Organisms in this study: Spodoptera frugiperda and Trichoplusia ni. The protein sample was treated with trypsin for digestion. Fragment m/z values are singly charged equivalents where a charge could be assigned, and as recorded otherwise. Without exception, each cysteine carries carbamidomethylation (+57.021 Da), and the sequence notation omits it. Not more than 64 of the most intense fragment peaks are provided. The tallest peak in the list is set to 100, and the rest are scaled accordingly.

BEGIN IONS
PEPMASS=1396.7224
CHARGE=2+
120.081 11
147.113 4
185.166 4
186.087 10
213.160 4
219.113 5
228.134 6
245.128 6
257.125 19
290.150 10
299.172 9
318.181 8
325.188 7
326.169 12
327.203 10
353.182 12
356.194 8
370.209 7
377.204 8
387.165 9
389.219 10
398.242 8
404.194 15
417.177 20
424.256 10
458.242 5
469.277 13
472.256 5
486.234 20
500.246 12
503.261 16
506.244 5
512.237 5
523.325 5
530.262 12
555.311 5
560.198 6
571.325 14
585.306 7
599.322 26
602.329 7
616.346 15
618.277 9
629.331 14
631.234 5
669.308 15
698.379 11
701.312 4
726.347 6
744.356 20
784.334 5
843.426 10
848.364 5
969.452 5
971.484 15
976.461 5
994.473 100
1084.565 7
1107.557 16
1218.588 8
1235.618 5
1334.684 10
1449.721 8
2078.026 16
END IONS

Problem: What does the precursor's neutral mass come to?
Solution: With 1.00728 as the proton mass, (m/z − 1.00728) × 2 = 2791.430 Da.

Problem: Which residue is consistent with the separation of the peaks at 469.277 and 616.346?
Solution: Subtraction gives 147.069, which matches the residue mass of phenylalanine (F) (147.068).

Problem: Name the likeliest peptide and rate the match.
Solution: VLNAAFVPFGDLVDVQIPLDYETEK [99%]

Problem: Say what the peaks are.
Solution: 120.081: F immonium; 147.113: y1; 185.166: a2; 186.087: internal NA; 213.160: b2; 219.113: internal AF; 228.134: internal LN; 245.128: internal PF; 257.125: internal NAA; 290.150: internal AAF; 299.172: internal LNA; 318.181: internal AFV; 326.169: internal PLD; 327.203: b3; 370.209: internal LNAA; 377.204: y3; 389.219: internal AAFV; 398.242: b4; 404.194: internal NAAF; 417.177: internal PFGD; 469.277: b5; 506.244: y4; 530.262: internal PFGDL; 599.322: b6-NH3; 616.346: b6; 618.277: internal PLDYE; 629.331: internal PFGDLV; 669.308: y5; 784.334: y6; 976.461: y8-H2O; 994.473: y8; 1107.557: y9; 1218.588: y10-NH3; 1235.618: y10; 1334.684: y11; 1449.721: y12; 2078.026: y18

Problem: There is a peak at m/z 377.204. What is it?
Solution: At m/z 377.204 the ion is y3, which denotes the last 3 residues (TEK), charge 1+.